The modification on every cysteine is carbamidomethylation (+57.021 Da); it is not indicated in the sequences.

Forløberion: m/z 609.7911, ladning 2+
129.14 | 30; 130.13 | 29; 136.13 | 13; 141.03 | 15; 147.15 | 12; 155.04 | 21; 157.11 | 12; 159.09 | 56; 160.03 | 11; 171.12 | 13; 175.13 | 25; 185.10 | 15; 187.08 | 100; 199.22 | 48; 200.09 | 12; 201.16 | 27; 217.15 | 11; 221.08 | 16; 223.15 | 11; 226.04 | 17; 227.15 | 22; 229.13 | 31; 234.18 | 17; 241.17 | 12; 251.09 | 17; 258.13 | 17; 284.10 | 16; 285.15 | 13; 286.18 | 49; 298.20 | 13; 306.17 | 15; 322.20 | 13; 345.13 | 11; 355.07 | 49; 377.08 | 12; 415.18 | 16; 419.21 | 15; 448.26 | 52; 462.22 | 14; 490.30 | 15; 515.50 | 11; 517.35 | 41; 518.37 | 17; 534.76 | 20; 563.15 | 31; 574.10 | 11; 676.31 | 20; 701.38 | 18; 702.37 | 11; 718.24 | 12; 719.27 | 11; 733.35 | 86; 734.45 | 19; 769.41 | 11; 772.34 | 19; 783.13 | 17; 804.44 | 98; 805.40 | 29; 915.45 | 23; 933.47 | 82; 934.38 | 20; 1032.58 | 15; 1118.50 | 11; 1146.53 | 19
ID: DAVEAGIDSWR
Match probability: 99%
Modified residues: none; Error: -0.0 ppm; Intensity explained: 44%; Cleavages seen: 8 of 10; Protein match: 6-phosphogluconate dehydrogenase, decarboxylating (gnd, A0QYE7); Position in protein: 406-416; Species: Mycolicibacterium smegmatis
Peaks accounted for: [(175.13, "y1"), (448.26, "y3"), (563.15, "y4"), (676.31, "y5"), (733.35, "y6"), (804.44, "y7"), (933.47, "y8"), (1032.58, "y9"), (187.08, "b2"), (286.18, "b3"), (415.18, "b4"), (157.11, "y1-H2O"), (915.45, "y8-H2O"), (258.13, "a3"), (734.45, "y6 M+1"), (805.40, "y7 M+1"), (934.38, "y8 M+1")]

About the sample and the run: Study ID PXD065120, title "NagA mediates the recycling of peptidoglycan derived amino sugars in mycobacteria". The sample derives from Mycolicibacterium smegmatis. Sample conditions: material: whole cells; medium: Middlebrook 7H9; time: mid-exponential phase (OD600 0.8); genotype: nagA deletion mutant. Protease used: trypsin. Instrument of acquisition: Orbitrap Fusion. Fragment m/z values are accurate only to about 0.5.